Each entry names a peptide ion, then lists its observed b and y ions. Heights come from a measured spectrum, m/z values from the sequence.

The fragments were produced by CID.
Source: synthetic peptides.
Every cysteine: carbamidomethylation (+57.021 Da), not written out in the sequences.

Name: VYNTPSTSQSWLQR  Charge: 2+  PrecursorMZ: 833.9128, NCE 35
263.139 3% "b2"; 303.178 4% "y2"; 377.182 4% "b3";
416.262 10% "y3"; 478.230 20% "b4"; 503.259 1% "y8^2";
546.775 1% "y9^2"; 575.282 1% "b5"; 595.302 18% "y10^2";
602.341 8% "y4"; 645.826 8% "y11^2"; 662.314 2% "b6";
689.373 14% "y5"; 702.847 13% "y12^2"; 763.362 2% "b7";
784.379 2% "y13^2"; 817.432 9% "y6"; 850.394 1% "b8";
904.464 13% "y7"; 978.453 4% "b9"; 1005.511 7% "y8";
1065.485 2% "b10"; 1092.543 5% "y9"; 1189.596 100% "y10";
1251.564 4% "b11"; 1290.644 10% "y11"; 1364.648 3% "b12";
1404.687 4% "y12"; 1492.707 4% "b13"; 1567.750 1% "y13"

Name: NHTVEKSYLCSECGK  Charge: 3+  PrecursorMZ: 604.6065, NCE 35
177.082 1% "b3^2"; 204.134 2% "y2"; 247.107 1% "y4^2";
252.109 21% "b2"; 291.138 3% "b5^2"; 353.157 3% "b3";
355.185 1% "b6^2"; 364.165 9% "y3"; 370.639 2% "y6^2";
427.181 3% "y7^2"; 452.225 2% "b4"; 480.233 5% "b8^2";
493.208 6% "y4"; 508.712 3% "y8^2"; 536.775 6% "b9^2";
552.228 3% "y9^2"; 580.240 15% "y5"; 581.268 14% "b5";
616.276 4% "y10^2"; 616.790 4% "b10^2"; 660.306 2% "b11^2";
680.797 5% "y11^2"; 709.363 4% "b6"; 724.827 3% "b12^2";
730.331 33% "y12^2"; 740.270 23% "y6"; 780.855 100% "y13^2";
796.395 3% "b7"; 804.843 1% "b13^2"; 833.353 5% "b14^2";
849.385 5% "y14^2"; 853.354 12% "y7"; 959.458 1% "b8";
1016.418 4% "y8"; 1072.542 1% "b9"; 1103.450 4% "y9";
1231.545 1% "y10"; 1232.573 1% "b10"; 1319.605 1% "b11";
1360.587 1% "y11"

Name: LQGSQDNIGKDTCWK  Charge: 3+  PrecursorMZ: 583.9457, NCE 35
167.100 1% "y2^2"; 242.150 7% "b2"; 247.115 1% "y3^2";
297.639 1% "y4^2"; 299.171 1% "b3"; 333.192 1% "y2";
355.152 1% "y5^2"; 386.203 1% "b4"; 419.200 1% "y6^2";
447.711 1% "y7^2"; 493.223 1% "y3"; 504.253 1% "y8^2";
514.262 1% "b5"; 521.270 1% "b10^2"; 561.274 3% "y9^2";
578.783 1% "b11^2"; 594.270 1% "y4"; 618.788 2% "y10^2";
629.289 1% "b6"; 629.307 1% "b12^2"; 682.817 1% "y11^2";
709.297 1% "y5"; 709.322 1% "b13^2"; 726.333 3% "y12^2";
743.332 1% "b7"; 754.844 100% "y13^2"; 802.362 2% "b14^2";
818.873 5% "y14^2"; 837.392 1% "y6"; 856.416 1% "b8";
894.414 1% "y7"; 913.437 1% "b9"; 1007.498 1% "y8";
1041.532 1% "b10"; 1121.541 1% "y9"; 1156.559 1% "b11";
1236.568 1% "y10"; 1364.626 1% "y11"